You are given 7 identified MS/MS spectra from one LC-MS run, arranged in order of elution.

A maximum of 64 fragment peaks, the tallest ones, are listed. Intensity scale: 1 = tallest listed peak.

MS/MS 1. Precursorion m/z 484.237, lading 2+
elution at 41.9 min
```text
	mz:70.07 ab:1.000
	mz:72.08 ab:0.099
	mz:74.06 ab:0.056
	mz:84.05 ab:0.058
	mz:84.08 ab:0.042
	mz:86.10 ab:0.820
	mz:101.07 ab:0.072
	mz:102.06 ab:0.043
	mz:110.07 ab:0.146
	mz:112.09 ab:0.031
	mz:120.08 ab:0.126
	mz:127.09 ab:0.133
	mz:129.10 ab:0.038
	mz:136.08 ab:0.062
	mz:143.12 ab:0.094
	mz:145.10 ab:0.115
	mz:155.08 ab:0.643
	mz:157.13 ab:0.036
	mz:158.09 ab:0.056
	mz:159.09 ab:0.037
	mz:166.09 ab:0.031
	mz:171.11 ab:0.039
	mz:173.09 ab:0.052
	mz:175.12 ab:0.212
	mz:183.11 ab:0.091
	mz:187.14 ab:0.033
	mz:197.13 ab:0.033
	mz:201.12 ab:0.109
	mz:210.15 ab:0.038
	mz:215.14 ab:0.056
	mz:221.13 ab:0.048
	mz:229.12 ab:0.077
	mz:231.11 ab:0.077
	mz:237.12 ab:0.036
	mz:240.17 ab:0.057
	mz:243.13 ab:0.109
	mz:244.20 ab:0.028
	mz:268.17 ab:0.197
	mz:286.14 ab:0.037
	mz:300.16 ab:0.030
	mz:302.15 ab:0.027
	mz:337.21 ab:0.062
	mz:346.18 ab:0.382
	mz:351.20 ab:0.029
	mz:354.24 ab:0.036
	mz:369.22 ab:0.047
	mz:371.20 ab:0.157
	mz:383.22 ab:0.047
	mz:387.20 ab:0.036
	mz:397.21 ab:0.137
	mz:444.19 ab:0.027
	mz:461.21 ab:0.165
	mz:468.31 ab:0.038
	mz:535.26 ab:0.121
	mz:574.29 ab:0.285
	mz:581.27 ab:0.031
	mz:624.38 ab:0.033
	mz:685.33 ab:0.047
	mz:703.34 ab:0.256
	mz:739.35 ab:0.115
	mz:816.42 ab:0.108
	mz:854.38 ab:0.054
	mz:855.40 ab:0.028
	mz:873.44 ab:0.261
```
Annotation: [(175.12, "y1 +R"), (535.26, "y4 +SSW"), (739.35, "y6 +GF"), (854.38, "y7 +D"), (229.12, "b2 +LD"), (286.14, "b3 +G"), (158.09, "y1-NH3"), (201.12, "a2"), (86.10, "imm(L/I)"), (112.09, "imm(R-NH3)"), (120.08, "imm(F)"), (159.09, "imm(W)")]
Candidate: LDGFSSWR [99%]
Calculated monoisotopic mass: 966.4559 Da
Source protein: Protein kinase family protein (OGH68_18570, A0ABY6I8F3)

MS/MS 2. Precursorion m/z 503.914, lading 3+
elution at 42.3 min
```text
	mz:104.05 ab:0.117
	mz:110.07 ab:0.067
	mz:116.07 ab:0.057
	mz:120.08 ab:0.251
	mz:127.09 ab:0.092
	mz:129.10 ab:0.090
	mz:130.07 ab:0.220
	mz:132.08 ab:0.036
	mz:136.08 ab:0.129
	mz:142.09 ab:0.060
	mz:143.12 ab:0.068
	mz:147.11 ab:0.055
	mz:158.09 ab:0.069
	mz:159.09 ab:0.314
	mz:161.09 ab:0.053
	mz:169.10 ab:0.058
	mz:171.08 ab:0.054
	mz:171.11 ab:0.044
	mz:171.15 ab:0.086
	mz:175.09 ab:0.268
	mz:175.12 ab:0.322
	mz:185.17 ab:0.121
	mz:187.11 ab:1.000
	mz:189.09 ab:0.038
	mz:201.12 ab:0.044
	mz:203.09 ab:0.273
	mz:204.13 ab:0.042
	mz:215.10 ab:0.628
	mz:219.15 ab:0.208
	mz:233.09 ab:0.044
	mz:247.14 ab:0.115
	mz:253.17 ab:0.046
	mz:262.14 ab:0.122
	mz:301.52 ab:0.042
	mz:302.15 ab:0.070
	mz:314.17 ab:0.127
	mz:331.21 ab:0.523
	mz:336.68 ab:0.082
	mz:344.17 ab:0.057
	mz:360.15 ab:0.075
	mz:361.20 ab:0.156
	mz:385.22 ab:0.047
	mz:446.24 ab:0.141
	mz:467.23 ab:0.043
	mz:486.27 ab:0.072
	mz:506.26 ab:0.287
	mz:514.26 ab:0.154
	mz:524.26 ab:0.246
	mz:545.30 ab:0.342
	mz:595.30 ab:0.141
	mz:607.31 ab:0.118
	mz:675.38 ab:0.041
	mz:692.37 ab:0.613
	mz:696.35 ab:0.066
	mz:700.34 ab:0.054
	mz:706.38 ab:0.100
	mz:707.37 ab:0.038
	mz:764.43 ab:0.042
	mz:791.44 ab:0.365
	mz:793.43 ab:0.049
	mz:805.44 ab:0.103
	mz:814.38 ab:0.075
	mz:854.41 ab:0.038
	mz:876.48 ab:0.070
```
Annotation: [(175.12, "y1 +R"), (361.20, "y2 +W"), (524.26, "y3 +Y"), (595.30, "y4 +A"), (696.35, "y5 +T"), (385.22, "b3 +LRD"), (514.26, "b4 +E"), (700.34, "b5 +W"), (814.38, "b6 +N"), (158.09, "y1-NH3"), (344.17, "y2-NH3"), (253.17, "b2-NH3"), (127.09, "b2-NH3++"), (486.27, "a4"), (136.08, "imm(Y)"), (159.09, "imm(W)")]
Candidate: LRDEWNTAYWR [99%]
Calculated monoisotopic mass: 1508.7161 Da
Source protein: Integral membrane protein (OGH68_11785, A0ABY6I791)
Another precursor seems to contribute: MAVVTPFDK, 2+, precursor 504.27. Ions: y1 147.11, b2 203.09, y2 262.14, b3 302.15, y4 506.26, y5 607.31, y6 706.38, y7 805.44, y8 876.48

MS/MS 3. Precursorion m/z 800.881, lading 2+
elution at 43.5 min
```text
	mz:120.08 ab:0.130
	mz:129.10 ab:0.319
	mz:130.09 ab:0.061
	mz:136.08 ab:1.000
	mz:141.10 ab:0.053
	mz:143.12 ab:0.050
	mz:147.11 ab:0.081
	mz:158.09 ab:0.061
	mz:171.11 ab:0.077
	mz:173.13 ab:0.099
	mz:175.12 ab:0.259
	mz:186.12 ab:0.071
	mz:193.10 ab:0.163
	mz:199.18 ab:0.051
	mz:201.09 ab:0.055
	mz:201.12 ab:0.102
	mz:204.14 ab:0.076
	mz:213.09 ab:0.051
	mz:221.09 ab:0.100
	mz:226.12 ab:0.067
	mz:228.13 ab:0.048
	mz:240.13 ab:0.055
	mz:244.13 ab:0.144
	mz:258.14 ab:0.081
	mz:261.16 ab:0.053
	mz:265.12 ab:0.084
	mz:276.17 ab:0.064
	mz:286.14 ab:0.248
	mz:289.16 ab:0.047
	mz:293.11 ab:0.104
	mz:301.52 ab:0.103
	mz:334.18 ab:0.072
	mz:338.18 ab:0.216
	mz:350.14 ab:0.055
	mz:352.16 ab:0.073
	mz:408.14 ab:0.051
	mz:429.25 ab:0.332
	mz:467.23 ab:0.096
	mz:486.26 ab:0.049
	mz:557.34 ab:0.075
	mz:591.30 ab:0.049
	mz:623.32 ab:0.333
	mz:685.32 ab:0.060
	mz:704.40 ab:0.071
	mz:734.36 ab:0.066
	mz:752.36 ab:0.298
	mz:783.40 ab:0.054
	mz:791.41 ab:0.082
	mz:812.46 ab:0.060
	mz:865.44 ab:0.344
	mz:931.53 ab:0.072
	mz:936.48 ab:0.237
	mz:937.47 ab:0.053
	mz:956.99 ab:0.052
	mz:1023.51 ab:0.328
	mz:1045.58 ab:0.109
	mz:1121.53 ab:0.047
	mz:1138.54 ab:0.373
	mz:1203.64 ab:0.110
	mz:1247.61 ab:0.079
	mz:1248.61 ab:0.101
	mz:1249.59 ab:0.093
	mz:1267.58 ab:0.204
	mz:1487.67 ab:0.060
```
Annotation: [(175.12, "y1 +R"), (338.18, "y2 +Y"), (467.23, "y3 +E"), (623.32, "y5 +GV"), (752.36, "y6 +E"), (865.44, "y7 +L"), (936.48, "y8 +A"), (1023.51, "y9 +S"), (1138.54, "y10 +D"), (1267.58, "y11 +E"), (1487.67, "y13 +GY"), (171.11, "b2 +LG"), (334.18, "b3 +Y"), (158.09, "y1-NH3"), (143.12, "a2"), (193.10, "internal GY-CO"), (221.09, "internal GY"), (265.12, "internal YE-CO"), (293.11, "internal YE"), (350.14, "internal GYE"), (408.14, "internal YED"), (136.08, "imm(Y)")]
Candidate: LGYEDSALEGVEYR [99%]
Calculated monoisotopic mass: 1599.7417 Da
Source protein: RNA polymerase sigma factor SigF (OGH68_17730, A0ABY6I811)
Another precursor seems to contribute: GDLLSANGGIFKPQGK, 2+, precursor 801.44. Ions: y1 147.11, y2 204.14, b3 286.14, y4 429.25, b5 486.26, y5 557.34, y10 1045.58

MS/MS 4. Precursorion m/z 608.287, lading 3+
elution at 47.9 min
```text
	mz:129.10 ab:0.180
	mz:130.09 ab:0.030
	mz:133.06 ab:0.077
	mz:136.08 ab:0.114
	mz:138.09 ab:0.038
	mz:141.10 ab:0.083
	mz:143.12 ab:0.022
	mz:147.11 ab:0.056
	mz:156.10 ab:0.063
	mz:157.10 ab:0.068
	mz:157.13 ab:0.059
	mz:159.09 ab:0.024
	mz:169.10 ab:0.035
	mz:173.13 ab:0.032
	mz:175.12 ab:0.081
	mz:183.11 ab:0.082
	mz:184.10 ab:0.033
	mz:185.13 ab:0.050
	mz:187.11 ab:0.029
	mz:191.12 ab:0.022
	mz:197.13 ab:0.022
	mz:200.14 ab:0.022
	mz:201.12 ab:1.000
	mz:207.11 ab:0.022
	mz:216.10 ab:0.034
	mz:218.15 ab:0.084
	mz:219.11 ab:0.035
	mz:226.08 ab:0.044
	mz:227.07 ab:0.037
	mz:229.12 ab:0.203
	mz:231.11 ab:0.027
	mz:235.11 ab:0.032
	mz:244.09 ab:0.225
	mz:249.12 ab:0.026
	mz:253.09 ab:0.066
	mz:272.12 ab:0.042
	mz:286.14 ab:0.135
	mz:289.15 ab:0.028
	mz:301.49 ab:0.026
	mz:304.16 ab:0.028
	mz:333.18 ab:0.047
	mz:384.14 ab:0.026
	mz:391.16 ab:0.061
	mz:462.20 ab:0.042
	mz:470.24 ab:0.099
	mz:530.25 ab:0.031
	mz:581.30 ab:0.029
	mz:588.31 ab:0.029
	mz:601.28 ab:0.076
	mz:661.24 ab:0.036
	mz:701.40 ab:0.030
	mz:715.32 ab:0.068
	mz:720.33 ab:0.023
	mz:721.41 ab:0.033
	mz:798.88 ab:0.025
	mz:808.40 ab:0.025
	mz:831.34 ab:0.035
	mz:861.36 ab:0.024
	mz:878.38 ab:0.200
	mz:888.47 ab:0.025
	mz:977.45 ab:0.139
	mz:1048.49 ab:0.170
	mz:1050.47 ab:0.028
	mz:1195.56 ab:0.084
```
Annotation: [(147.11, "y1 +K"), (218.15, "y2 +A"), (333.18, "y3 +D"), (470.24, "y4 +H"), (601.28, "y5 +M"), (715.32, "y6 +N"), (878.38, "y7 +Y"), (977.45, "y8 +V"), (1048.49, "y9 +A"), (1195.56, "y10 +F"), (229.12, "b2 +DL"), (286.14, "b3 +G"), (129.10, "y1-H2O"), (130.09, "y1-NH3"), (200.14, "y2-H2O"), (861.36, "y7-NH3"), (201.12, "a2"), (157.10, "internal GV"), (191.12, "internal FA-CO"), (216.10, "internal DQ-CO"), (219.11, "internal FA"), (244.09, "internal DQ"), (253.09, "internal HD"), (272.12, "internal GVD"), (391.16, "internal DQF"), (462.20, "internal DQFA"), (136.08, "imm(Y)")]
Candidate: DLGVDQFAVYNMHDAK [99%]
Calculated monoisotopic mass: 1821.8356 Da

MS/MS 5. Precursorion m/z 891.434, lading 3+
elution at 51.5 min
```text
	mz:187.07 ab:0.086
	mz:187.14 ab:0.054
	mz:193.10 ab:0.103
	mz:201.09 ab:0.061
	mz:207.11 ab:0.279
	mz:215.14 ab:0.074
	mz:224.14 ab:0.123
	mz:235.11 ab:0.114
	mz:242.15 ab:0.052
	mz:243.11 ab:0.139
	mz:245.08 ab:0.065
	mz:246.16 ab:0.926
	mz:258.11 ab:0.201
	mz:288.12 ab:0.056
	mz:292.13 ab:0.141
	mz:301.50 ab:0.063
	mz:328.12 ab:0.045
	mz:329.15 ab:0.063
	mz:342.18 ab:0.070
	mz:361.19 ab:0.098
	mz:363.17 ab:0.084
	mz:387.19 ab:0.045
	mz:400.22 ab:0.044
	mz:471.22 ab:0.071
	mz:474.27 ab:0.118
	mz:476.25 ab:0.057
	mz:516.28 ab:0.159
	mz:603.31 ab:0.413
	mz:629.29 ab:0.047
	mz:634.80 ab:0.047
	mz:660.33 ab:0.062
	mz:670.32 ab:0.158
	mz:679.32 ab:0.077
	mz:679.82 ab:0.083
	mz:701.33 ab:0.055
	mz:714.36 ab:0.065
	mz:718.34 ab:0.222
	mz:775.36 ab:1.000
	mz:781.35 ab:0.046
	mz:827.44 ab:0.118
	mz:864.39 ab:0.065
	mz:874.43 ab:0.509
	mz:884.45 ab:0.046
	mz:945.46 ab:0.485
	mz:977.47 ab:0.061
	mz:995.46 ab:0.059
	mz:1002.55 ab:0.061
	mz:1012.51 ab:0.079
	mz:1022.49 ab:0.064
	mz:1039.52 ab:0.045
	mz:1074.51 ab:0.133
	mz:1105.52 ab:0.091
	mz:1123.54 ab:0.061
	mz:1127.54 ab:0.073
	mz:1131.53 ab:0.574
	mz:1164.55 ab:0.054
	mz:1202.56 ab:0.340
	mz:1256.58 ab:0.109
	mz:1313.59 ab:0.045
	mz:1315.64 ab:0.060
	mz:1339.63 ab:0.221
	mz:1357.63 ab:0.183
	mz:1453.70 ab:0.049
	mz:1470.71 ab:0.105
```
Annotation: [(246.16, "y2 +AR"), (361.19, "y3 +D"), (474.27, "y4 +L"), (603.31, "y5 +E"), (718.34, "y6 +D"), (775.36, "y7 +G"), (874.43, "y8 +V"), (945.46, "y9 +A"), (1074.51, "y10 +E"), (1131.53, "y11 +G"), (1202.56, "y12 +A"), (1315.64, "y13 +I"), (235.11, "b2 +AY"), (292.13, "b3 +G"), (363.17, "b4 +A"), (476.25, "b5 +L"), (714.36, "b7 +TH"), (827.44, "b8 +I"), (884.45, "b9 +G"), (1012.51, "b10 +Q"), (1127.54, "b11 +D"), (1256.58, "b12 +E"), (1357.63, "b13 +T"), (679.32, "b13++"), (1470.71, "b14 +I"), (1339.63, "b13-H2O"), (670.32, "b13-H2O++"), (1453.70, "b14-NH3"), (207.11, "a2"), (187.07, "internal GE"), (187.14, "internal LT-CO"), (201.09, "internal EA"), (215.14, "internal LT"), (242.15, "internal GAL"), (245.08, "internal DE"), (258.11, "internal AGE"), (329.15, "internal AGEA"), (679.82, "b13++ isotope")]
Candidate: AYGALTHIGQDETIAGEAVGDELDAR [99%]
Calculated monoisotopic mass: 2671.2726 Da
Source protein: Sugar ABC transporter substrate-binding protein (OGH68_30680, A0ABY6IEG4)

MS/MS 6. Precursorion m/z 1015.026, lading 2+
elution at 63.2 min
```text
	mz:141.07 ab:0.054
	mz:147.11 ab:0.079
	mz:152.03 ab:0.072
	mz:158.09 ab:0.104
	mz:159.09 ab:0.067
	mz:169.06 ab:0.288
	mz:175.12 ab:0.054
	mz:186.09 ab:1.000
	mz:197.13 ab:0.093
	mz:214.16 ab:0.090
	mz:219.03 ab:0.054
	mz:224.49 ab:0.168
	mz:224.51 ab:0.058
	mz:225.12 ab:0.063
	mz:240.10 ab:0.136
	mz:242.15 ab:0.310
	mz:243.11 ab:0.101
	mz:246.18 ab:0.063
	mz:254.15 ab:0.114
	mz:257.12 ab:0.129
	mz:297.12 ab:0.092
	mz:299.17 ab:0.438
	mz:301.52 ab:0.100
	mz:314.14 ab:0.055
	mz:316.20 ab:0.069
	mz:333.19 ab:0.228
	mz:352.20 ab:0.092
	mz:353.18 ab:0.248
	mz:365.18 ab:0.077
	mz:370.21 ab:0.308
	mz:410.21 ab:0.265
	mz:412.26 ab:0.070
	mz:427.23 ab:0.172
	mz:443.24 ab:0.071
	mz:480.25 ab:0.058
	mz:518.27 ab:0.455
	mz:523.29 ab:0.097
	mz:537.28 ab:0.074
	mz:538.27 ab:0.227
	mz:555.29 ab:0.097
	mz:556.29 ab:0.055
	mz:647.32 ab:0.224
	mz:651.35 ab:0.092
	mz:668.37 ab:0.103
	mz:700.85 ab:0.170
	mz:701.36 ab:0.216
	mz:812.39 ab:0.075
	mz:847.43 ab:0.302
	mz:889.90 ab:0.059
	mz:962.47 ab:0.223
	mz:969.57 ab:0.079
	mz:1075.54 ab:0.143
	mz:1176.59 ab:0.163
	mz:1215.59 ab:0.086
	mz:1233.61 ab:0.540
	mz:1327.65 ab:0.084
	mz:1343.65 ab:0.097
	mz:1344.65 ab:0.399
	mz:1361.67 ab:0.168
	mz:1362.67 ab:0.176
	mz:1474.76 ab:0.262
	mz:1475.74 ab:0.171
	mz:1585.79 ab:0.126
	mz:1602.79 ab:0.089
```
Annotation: [(147.11, "y1 +K"), (333.19, "y2 +W"), (518.27, "y4 +GQ"), (647.32, "y5 +E"), (847.43, "y7 +SL"), (962.47, "y8 +D"), (1075.54, "y9 +I"), (538.27, "y9++"), (1176.59, "y10 +T"), (1233.61, "y11 +G"), (1361.67, "y12 +Q"), (1474.76, "y13 +I"), (1602.79, "y14 +Q"), (186.09, "b2 +GQ"), (299.17, "b3 +L"), (427.23, "b4 +Q"), (555.29, "b5 +Q"), (668.37, "b6 +I"), (443.24, "y3-H2O"), (1215.59, "y11-H2O"), (1343.65, "y12-H2O"), (1344.65, "y12-NH3"), (1585.79, "y14-NH3"), (169.06, "b2-NH3"), (410.21, "b4-NH3"), (537.28, "b5-H2O"), (651.35, "b6-NH3"), (158.09, "a2"), (214.16, "internal QL-CO"), (242.15, "internal QL"), (257.12, "internal QQ"), (370.21, "internal QLQ"), (159.09, "imm(W)"), (1362.67, "y12 isotope")]
Candidate: GQLQQIQGTIDSLEGQWK [99%]
Calculated monoisotopic mass: 2028.0276 Da
Source protein: WXG100 family type VII secretion target (OGH68_27070, A0ABY6ICM5)

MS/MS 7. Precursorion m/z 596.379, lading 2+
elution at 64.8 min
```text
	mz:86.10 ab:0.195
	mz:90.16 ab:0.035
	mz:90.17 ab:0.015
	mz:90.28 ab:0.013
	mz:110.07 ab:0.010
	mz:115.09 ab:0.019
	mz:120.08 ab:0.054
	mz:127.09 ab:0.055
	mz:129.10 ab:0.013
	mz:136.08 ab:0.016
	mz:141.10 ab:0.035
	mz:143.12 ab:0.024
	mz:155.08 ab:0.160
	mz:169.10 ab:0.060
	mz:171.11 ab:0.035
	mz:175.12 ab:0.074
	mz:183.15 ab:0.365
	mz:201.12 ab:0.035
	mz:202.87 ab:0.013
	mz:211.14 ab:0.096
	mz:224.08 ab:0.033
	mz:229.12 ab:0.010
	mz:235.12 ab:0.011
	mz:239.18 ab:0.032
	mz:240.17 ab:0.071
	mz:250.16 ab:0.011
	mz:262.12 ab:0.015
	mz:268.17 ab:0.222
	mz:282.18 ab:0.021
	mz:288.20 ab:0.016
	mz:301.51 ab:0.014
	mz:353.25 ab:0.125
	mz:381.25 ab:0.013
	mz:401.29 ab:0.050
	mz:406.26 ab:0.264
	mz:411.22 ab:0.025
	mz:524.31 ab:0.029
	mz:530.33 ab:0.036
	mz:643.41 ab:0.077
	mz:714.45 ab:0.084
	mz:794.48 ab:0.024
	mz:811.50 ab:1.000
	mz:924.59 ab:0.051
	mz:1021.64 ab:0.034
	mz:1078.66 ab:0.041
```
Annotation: [(175.12, "y1 +R"), (288.20, "y2 +I"), (401.29, "y3 +L"), (530.33, "y4 +E"), (643.41, "y5 +L"), (714.45, "y6 +A"), (811.50, "y7 +P"), (406.26, "y7++"), (924.59, "y8 +L"), (1021.64, "y9 +P"), (1078.66, "y10 +G"), (171.11, "b2 +IG"), (268.17, "b3 +P"), (381.25, "b4 +L"), (794.48, "y7-NH3"), (250.16, "b3-H2O"), (143.12, "a2"), (240.17, "a3"), (353.25, "a4"), (127.09, "internal GP-CO"), (141.10, "internal PA-CO"), (155.08, "internal GP"), (169.10, "internal PA"), (183.15, "internal PL-CO"), (211.14, "internal PL"), (282.18, "internal LPA"), (411.22, "internal PALE"), (524.31, "internal PALEL"), (86.10, "imm(L/I)")]
Candidate: IGPLPALELIR [99%]
Calculated monoisotopic mass: 1190.7387 Da
Source protein: AAA family ATPase (OGH68_23470, A0ABY6IAZ2)

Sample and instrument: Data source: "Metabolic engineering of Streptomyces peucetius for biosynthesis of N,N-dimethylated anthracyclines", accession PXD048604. This one is from Streptomyces peucetius subsp. caesius. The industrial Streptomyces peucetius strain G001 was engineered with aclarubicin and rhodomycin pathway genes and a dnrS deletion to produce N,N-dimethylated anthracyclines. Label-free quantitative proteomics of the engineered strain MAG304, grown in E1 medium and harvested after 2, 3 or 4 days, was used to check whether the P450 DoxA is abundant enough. Digestion protease: trypsin. Mass spectrometer Q Exactive HF, fragmentation HCD.